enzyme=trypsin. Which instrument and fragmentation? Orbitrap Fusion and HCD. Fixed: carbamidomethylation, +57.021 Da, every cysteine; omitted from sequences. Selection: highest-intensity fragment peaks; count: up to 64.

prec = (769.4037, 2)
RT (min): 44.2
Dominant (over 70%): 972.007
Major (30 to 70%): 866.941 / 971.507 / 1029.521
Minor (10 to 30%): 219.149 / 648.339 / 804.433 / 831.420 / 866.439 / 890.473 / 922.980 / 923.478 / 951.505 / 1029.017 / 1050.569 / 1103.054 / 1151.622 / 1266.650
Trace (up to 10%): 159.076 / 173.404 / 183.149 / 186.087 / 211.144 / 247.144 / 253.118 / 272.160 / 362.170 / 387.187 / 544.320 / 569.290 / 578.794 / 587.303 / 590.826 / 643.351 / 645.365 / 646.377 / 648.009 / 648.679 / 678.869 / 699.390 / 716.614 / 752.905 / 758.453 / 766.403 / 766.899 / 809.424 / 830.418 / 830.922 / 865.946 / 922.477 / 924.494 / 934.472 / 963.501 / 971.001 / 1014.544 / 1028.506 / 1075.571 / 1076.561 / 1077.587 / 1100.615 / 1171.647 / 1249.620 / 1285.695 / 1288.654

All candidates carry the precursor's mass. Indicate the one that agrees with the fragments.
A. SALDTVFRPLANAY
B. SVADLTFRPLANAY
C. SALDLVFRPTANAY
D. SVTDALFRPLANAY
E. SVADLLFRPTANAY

A

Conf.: 0.99
Fragment annotation: 253.118 (y2 +AY); 648.339 (y6); 804.433 (y7 +R); 951.505 (y8 +F); 1050.569 (y9 +V); 1151.622 (y10 +T); 1266.650 (y11 +D); 159.076 (b2 +SA); 272.160 (b3 +L); 387.187 (b4 +D); 587.303 (b6 +TV); 890.473 (b8 +FR); 1100.615 (b10 +PL); 1171.647 (b11 +A); 1285.695 (b12 +N); 643.351 (b12^2); 678.869 (b13^2 +A); 934.472 (y8-NH3); 1249.620 (y11-NH3); 569.290 (b6-H2O)